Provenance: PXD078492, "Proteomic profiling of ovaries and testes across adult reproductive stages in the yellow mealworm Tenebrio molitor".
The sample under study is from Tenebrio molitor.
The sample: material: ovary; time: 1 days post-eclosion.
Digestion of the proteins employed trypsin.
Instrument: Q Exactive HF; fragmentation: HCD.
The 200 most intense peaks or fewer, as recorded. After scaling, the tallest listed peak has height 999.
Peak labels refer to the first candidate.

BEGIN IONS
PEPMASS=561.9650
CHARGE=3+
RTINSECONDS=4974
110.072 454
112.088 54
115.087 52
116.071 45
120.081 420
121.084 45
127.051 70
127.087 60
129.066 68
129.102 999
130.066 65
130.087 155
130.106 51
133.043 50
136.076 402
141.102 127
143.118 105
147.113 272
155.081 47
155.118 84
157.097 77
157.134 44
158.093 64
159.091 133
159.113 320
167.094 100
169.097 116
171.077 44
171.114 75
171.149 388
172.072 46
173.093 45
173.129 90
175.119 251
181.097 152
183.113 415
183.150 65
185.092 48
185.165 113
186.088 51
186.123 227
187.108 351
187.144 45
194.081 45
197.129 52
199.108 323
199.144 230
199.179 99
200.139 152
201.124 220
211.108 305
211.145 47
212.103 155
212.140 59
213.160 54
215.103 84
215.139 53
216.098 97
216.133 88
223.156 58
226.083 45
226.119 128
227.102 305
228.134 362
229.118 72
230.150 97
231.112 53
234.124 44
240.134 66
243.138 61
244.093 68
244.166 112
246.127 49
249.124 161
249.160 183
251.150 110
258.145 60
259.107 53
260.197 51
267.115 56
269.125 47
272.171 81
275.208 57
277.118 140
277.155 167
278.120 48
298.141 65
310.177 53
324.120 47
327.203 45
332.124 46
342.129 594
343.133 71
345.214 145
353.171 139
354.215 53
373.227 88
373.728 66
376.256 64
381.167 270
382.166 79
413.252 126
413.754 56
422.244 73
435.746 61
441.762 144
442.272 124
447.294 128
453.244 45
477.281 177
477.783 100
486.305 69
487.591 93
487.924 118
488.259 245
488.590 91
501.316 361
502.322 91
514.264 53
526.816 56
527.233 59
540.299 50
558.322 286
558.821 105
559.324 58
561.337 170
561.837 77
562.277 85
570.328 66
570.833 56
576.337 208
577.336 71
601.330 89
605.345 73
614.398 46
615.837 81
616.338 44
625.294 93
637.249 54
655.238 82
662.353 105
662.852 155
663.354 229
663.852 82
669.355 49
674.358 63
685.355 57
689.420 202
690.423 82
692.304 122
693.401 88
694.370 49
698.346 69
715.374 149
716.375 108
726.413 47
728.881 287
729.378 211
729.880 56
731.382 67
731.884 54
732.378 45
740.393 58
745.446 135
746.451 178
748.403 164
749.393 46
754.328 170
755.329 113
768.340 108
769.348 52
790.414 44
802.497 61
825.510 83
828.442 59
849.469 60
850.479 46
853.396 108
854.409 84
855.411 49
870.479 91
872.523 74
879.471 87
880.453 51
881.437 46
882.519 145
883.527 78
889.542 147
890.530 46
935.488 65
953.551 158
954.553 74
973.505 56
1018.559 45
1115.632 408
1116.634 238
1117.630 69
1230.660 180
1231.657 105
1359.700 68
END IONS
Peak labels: 129.102 is y1-H2O; 130.087 is y1-NH3; 130.106 is y1-H2O isotope; 147.113 is y1; 200.139 is a2; 211.108 is b2-NH3; 228.134 is b2; 275.208 is y2; 345.214 is y6²⁺; 376.256 is y3; 447.294 is y4; 558.322 is y10²⁺; 558.821 is y10²⁺ isotope; 559.324 is y10²⁺ 2nd isotope; 576.337 is y5; 577.336 is y5 isotope; 615.837 is y11²⁺; 616.338 is y11²⁺ isotope; 689.420 is y6; 690.423 is y6 isotope; 728.881 is y13²⁺; 729.378 is y13²⁺ isotope; 729.880 is y13²⁺ 2nd isotope; 802.497 is y7; 889.542 is y8; 1115.632 is y10; 1116.634 is y10 isotope; 1117.630 is y10 2nd isotope; 1230.660 is y11; 1231.657 is y11 isotope; 1359.700 is y12
Candidates, best first:
  LNPEDPESLLEATKK: high, 99%
Modifications: none
Molecular formula: C73H122N18O27
Calculated mass: 1682.8727 Da
Precursor error: +0.3 ppm
Bond coverage: 12 of 14
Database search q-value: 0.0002
Precursor neutral mass: 1682.873 Da